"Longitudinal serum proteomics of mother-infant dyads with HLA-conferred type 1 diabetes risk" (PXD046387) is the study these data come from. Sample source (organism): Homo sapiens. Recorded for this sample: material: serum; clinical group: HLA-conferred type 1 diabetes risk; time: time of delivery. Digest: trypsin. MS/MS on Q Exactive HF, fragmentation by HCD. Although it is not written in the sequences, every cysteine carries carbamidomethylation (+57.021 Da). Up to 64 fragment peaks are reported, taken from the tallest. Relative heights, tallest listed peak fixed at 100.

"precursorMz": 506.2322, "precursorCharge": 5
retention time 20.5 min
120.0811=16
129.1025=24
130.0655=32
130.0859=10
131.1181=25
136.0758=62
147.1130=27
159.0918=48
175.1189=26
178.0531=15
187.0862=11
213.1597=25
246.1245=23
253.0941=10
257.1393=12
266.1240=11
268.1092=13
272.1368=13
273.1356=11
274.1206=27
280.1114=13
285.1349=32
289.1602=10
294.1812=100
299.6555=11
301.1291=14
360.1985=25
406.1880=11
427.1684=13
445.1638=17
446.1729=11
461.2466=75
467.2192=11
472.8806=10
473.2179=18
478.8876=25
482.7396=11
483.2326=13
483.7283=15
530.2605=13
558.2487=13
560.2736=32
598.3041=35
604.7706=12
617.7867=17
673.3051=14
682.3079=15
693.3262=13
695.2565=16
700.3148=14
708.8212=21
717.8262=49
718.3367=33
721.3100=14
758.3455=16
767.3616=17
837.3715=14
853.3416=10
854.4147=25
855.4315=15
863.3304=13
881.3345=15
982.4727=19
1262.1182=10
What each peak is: 175.1189: y1; 289.1602: y2; 360.1985: y3; 461.2466: y4; 598.3041: y5; 299.6555: y5++; 854.4147: y8; 982.4727: y9; 560.2736: y10++; 617.7867: y11++; 682.3079: y12++; 717.8262: y13++; 478.8876: y13+++; 767.3616: y14++; 274.1206: b2; 558.2487: b4; 721.3100: b5; 272.1368: y2-NH3; 482.7396: y9-H2O++; 483.2326: y9-NH3++; 673.3051: y12-H2O++; 708.8212: y13-H2O++; 246.1245: a2; 253.0941: int. DH; 257.1393: int. FH-CO; 266.1240: int. HQ; 273.1356: int. HY-CO; 285.1349: int. FH; 301.1291: int. HY; 445.1638: int. CFH; 120.0811: imm F; 136.0758: imm Y; 159.0918: imm W
Candidate sequences:
* LCFHYSWVAEDHQGAQHTANR (confidence 99%)
Chemical formula: C110H155N35O33S
Explained intensity: 57%
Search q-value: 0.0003
Protein match: Pregnancy zone protein (PZP, P20742)
Specificity: one end was not made by the enzyme